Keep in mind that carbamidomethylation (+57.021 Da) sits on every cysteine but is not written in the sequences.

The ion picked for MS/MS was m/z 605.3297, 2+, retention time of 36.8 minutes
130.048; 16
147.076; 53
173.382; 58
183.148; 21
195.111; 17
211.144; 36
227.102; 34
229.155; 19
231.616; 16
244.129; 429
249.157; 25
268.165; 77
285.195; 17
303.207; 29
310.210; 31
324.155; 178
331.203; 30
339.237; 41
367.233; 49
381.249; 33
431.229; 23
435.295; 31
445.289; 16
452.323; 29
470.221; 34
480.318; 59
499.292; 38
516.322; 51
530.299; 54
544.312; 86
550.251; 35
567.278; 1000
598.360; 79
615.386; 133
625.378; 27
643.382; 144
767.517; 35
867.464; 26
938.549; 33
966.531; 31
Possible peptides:
* YLGPLVPPEPQ - 99%
Mods: none | Elemental formula: C58H88N12O16 | Monoisotopic mass: 1208.6441 Da | Precursor mass error: +0.6 ppm | Explained intensity: 79% | Cleavage: one end was not made by the enzyme | Stretches of unproven order: Y1-P4, P8-E9
Fragment ions: y5 = 567.278, y2 = 244.129, int. PPE = 324.155, b6 = 643.382, a6 = 615.386, b5 = 544.312, int. LGP = 268.165, y1 = 147.076, int. GPLV = 367.233, int. PL = 211.144, y5-NH3 = 550.251, y2-NH3 = 227.102, y4 = 470.221, int. LGPL = 381.249, b9 = 966.531, int. PLV = 310.210, b6-H2O = 625.378, a2 = 249.157, b4 = 431.229, int. PL-CO = 183.148, int. PP = 195.111, y1-NH3 = 130.048

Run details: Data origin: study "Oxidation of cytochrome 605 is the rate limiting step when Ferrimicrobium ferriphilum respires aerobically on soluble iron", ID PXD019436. The sample material stems from Ferrimicrobium acidiphilum DSM 19497. Recorded for this sample: strain: DSM 19497; material: cells. The peptides result from digestion with trypsin. Data were collected with HCD fragmentation on Orbitrap Fusion.